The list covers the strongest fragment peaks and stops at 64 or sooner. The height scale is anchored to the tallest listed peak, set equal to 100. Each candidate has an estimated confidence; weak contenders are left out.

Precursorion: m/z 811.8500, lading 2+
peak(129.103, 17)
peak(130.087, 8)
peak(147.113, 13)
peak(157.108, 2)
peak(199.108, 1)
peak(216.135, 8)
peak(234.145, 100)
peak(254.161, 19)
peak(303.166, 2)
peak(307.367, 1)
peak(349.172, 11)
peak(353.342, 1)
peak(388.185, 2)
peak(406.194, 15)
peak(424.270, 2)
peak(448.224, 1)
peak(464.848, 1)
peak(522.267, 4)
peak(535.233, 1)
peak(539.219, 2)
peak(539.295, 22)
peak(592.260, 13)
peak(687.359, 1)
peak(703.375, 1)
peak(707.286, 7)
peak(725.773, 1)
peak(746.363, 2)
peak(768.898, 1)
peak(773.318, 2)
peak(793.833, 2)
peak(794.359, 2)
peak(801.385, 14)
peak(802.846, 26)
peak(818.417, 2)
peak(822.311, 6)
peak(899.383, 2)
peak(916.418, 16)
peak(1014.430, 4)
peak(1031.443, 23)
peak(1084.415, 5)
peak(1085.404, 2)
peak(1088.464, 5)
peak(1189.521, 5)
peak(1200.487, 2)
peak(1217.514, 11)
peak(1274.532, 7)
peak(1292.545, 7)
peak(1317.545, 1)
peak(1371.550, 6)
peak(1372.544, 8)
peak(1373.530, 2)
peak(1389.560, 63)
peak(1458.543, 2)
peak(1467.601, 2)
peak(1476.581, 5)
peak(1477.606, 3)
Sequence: RPGLDFDDDGEGN[Deamidated]SK
Match probability: 99%
Monoisotopic mass: 1621.6856 Da; Error: -0.1 ppm; Taxon: Homo sapiens; Neutral mass: 1621.685 Da
Fragment matches:
peak(129.103, 17) y1-H2O
peak(130.087, 8) y1-NH3
peak(147.113, 13) y1
peak(157.108, 2) unassigned
peak(199.108, 1) unassigned
peak(216.135, 8) y2-H2O
peak(234.145, 100) y2
peak(254.161, 19) b2
peak(303.166, 2) unassigned
peak(307.367, 1) unassigned
peak(349.172, 11) y3
peak(353.342, 1) unassigned
peak(388.185, 2) y4-H2O
peak(406.194, 15) y4
peak(424.270, 2) b4
peak(448.224, 1) unassigned
peak(464.848, 1) unassigned
peak(522.267, 4) b5-NH3
peak(535.233, 1) y5
peak(539.219, 2) unassigned
peak(539.295, 22) b5
peak(592.260, 13) y6
peak(687.359, 1) unassigned
peak(703.375, 1) unassigned
peak(707.286, 7) y7
peak(725.773, 1) unassigned
peak(746.363, 2) unassigned
peak(768.898, 1) unassigned
peak(773.318, 2) unassigned
peak(793.833, 2) unassigned
peak(794.359, 2) unassigned
peak(801.385, 14) b7
peak(802.846, 26) precursor-H2O 2+
peak(818.417, 2) unassigned
peak(822.311, 6) y8
peak(899.383, 2) b8-NH3
peak(916.418, 16) b8
peak(1014.430, 4) b9-NH3
peak(1031.443, 23) b9
peak(1084.415, 5) y10
peak(1085.404, 2) unassigned
peak(1088.464, 5) b10
peak(1189.521, 5) a11
peak(1200.487, 2) b11-NH3
peak(1217.514, 11) b11
peak(1274.532, 7) b12
peak(1292.545, 7) unassigned
peak(1317.545, 1) unassigned
peak(1371.550, 6) b13-H2O
peak(1372.544, 8) b13-NH3
peak(1373.530, 2) unassigned
peak(1389.560, 63) b13
peak(1458.543, 2) unassigned
peak(1467.601, 2) unassigned
peak(1476.581, 5) b14
peak(1477.606, 3) unassigned

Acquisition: The sample was taken from Homo sapiens. Proteolysis: trypsin. The peptide ions were fragmented by HCD.